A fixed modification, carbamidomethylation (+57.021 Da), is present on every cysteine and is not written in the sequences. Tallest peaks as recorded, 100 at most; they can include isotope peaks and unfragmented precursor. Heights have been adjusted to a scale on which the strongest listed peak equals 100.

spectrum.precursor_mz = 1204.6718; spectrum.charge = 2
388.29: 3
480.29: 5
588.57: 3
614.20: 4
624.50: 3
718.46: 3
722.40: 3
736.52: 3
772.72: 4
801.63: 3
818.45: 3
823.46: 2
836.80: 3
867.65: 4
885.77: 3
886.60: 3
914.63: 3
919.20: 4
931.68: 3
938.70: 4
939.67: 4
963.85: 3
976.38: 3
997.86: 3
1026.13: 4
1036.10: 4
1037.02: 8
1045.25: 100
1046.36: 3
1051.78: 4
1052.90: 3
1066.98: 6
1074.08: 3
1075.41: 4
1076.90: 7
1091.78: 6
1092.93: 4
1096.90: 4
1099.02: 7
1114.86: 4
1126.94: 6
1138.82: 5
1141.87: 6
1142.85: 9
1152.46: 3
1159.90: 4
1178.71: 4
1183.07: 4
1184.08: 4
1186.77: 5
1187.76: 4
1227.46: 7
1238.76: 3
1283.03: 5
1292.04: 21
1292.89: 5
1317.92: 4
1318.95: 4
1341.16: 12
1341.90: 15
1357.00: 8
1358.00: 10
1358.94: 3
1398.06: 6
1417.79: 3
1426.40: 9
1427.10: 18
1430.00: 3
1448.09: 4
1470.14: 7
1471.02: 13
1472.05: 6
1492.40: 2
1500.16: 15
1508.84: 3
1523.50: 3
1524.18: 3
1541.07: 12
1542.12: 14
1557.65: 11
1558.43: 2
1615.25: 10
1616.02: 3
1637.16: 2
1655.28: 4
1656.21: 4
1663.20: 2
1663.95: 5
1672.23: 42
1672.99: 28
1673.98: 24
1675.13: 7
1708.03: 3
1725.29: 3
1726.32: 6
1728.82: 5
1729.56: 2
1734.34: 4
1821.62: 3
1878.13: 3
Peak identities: 588.57 -> y6, 736.52 -> b7-H2O, 772.72 -> y8, 885.77 -> y9, 938.70 -> b9, 1051.78 -> b10, 1052.90 -> b10 M+1, 1358.00 -> y13, 1358.94 -> y13 M+1, 1471.02 -> y14, 1472.05 -> y14 M+1, 1542.12 -> y15, 1726.32 -> y17
Suggested sequence: VVQDQIALAIN(deam)EEVLALEAAGIK
Confidence: 30%

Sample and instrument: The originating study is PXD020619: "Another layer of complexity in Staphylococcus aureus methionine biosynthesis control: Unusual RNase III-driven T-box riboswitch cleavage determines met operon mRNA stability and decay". Sampled organism(s): Staphylococcus aureus subsp. aureus str. Newman. Sample conditions: strain: Newman; material: cells; medium: chemically defined medium without methionine; treatment: methionine addition after methionine deprivation; dose: 10 mM methionine; time: 60 min after methionine addition; method: Orbitrap Elite, label-free. The protein sample was treated with trypsin for digestion. Fragmented using CID. Fragment tolerance: 0.5 m/z.